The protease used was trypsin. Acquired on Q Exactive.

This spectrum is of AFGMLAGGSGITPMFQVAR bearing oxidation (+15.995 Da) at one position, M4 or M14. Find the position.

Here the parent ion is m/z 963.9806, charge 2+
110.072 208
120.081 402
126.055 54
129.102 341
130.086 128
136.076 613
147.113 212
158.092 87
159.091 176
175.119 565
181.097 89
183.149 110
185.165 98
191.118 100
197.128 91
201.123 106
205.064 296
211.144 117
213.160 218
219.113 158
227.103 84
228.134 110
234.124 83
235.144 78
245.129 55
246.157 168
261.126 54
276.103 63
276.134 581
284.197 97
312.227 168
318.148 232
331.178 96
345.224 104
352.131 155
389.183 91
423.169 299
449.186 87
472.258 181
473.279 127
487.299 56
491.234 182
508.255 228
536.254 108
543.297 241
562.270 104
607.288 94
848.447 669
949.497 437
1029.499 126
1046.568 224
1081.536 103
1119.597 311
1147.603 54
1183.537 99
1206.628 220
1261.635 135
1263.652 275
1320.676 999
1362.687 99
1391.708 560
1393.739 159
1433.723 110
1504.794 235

Modification at M4 explains y7 at 848.447, y13 at 1320.676 and y14 at 1391.708; modification at M14 does not. The peptide is AFGM(+15.99)LAGGSGITPMFQVAR, with the modification on M4.

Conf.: 99%
Ion assignments:
1320.676 y13
848.447 y7
276.134 b3
175.119 y1
1391.708 y14
949.497 y8
120.081 imm(F)
1119.597 y10
423.169 b4
205.064 internal-GM(+15.99)
1263.652 y12
543.297 b6-64
1504.794 y15
318.148 internal-GM(+15.99)L
508.255 a5
1206.628 y11
472.258 b5-64
246.157 y2
219.113 b2
352.131 internal-FGM(+15.99)
473.279 y4
228.134 internal-QV
536.254 b5
345.224 y3
191.118 a2
607.288 b6
389.183 internal-GM(+15.99)LA
158.092 y1-17
261.126 internal-M(+15.99)L